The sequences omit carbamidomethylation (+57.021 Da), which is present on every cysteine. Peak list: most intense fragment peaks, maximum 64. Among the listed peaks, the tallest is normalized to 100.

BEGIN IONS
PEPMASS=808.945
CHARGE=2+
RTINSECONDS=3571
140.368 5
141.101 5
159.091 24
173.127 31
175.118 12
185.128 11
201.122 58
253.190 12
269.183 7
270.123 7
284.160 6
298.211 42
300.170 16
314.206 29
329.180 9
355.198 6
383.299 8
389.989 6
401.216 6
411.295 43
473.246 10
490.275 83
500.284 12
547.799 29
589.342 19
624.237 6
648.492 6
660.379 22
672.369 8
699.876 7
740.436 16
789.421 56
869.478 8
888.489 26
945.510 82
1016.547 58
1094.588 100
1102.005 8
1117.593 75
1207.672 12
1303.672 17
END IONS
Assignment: TVLWTAGVEAVPFAR 99%
Modified residues: none
Formula: C76H117N19O20
Bonds covered: 11 of 14
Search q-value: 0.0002
Matched peaks: immonium W at 159.091, a_2 at 173.127, y_1 at 175.118, b_2 at 201.122, internal LW at 300.170, b_3 at 314.206, internal TAGV at 329.180, internal LWT at 401.216, y_4-NH3 at 473.246, y_4 at 490.275, b_4 at 500.284, y_5 at 589.342, y_6 at 660.379, b_6 at 672.369, y_13-H2O 2+ at 699.876, y_7 at 789.421, y_8 at 888.489, y_9 at 945.510, y_10 at 1016.547, y_11 at 1117.593, y_12 at 1303.672
Looks chimeric with: IALLLPQEGPLAGVAR, charge 2, m/z 809.49; its peaks: b_2 at 185.128, b_3 at 298.211, b_4 at 411.295, y_8 at 740.436, y_9 at 869.478, y_11 at 1094.588, y_12 at 1207.672

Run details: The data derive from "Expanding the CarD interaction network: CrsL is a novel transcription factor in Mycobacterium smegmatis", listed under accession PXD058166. Origin (species): Mycolicibacterium smegmatis. The peptides result from digestion with trypsin. How were the spectra acquired? On Orbitrap Fusion Lumos, using HCD.